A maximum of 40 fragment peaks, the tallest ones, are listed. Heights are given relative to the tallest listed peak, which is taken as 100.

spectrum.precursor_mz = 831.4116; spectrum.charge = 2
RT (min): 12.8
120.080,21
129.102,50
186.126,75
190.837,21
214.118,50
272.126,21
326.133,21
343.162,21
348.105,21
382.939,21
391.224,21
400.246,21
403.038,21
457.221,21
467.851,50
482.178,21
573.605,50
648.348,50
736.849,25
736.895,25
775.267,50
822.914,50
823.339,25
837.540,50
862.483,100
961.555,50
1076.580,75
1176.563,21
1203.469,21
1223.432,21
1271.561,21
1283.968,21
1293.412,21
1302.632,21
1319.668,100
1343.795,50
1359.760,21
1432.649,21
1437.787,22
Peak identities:
m/z 129.102: y1-H2O
m/z 186.126: a2
m/z 214.118: b2
m/z 326.133: b3-NH3
m/z 343.162: b3
m/z 648.348: y6
m/z 862.483: y8
m/z 961.555: y9
m/z 1076.580: y10
m/z 1302.632: y12-NH3
m/z 1319.668: y12
Shortlist:
* NVENEDVTLMGANKK (fairly confident)
Modified residues: none; Calculated mass: 1660.8090 Da; Error: -0.2 ppm; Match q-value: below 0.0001

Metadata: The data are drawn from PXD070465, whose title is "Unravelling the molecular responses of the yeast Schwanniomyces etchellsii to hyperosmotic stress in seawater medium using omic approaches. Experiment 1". The sample: organism: Schwanniomyces etchellsii; strain: CECT 11406; material: yeast cells. Cleaved with trypsin. The instrument used was TripleTOF 6600+.